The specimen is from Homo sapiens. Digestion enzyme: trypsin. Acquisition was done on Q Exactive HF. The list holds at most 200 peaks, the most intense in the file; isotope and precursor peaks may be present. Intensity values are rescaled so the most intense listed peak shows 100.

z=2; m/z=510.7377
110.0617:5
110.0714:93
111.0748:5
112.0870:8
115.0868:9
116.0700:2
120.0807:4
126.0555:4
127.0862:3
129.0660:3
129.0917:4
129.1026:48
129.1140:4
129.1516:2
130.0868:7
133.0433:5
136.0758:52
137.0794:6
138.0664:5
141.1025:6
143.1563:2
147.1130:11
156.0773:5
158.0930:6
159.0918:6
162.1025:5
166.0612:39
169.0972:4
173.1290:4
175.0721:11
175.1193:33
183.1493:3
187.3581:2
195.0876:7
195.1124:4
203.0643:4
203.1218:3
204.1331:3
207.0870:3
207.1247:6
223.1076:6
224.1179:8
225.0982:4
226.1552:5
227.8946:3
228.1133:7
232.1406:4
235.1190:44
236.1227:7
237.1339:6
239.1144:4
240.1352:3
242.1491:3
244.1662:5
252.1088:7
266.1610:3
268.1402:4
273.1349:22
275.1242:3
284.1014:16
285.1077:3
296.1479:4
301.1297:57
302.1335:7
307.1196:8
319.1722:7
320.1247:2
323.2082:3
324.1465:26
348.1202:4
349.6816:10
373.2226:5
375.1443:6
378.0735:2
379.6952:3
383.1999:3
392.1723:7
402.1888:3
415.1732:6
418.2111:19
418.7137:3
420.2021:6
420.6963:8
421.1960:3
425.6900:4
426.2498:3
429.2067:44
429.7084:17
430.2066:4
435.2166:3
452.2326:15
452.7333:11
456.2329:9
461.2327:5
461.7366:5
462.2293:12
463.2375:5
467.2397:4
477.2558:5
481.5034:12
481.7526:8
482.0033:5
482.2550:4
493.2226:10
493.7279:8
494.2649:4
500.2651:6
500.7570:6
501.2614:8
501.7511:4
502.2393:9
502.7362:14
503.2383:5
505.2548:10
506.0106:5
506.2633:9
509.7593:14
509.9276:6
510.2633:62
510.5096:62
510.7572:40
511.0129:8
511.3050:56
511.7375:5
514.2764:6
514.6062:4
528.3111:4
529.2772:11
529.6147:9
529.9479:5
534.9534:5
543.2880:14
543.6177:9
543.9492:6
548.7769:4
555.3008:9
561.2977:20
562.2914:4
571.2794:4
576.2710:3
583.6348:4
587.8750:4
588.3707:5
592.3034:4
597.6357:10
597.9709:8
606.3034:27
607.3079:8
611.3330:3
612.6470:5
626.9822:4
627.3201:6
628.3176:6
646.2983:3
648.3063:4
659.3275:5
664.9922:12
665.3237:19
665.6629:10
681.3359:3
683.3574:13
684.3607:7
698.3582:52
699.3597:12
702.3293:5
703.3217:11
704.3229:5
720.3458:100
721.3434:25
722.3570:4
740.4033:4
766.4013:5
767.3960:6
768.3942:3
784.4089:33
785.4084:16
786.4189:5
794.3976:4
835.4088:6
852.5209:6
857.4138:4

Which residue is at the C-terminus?
That is arginine (R).

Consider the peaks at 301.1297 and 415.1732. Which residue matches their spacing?
That is a gap of 114.0435, so it matches asparagine (N) (residue mass 114.0429).

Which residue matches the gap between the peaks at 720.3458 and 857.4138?
That is a gap of 137.0680, so it matches histidine (H) (residue mass 137.0589).

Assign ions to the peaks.
110.0714 = imm H | 111.0748 = imm H M+1 | 112.0870 = imm R-NH3 | 129.1140 = imm R | 133.0433 = imm C(cam) | 136.0758 = imm Y | 137.0794 = imm Y M+1 | 158.0930 = y1-NH3 | 175.1193 = y1 | 232.1406 = y2 | 273.1349 = a2 | 301.1297 = b2 | 302.1335 = b2 M+1 | 375.1443 = y3-NH3 | 392.1723 = y3 | 415.1732 = b3 | 420.2021 = y7-H2O++ | 420.6963 = y7-NH3++ | 421.1960 = y7-NH3++ M+1 | 429.2067 = y7++ | 429.7084 = y7++ M+1 | 430.2066 = y7++ M+2 | 505.2548 = y4 | 606.3034 = y5 | 607.3079 = y5 M+1 | 702.3293 = y6-H2O | 703.3217 = y6-NH3 | 704.3229 = y6-NH3 M+1 | 720.3458 = y6 | 721.3434 = y6 M+1 | 857.4138 = y7

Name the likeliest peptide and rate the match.
YHNTIC[Carbamidomethyl]GR, 99%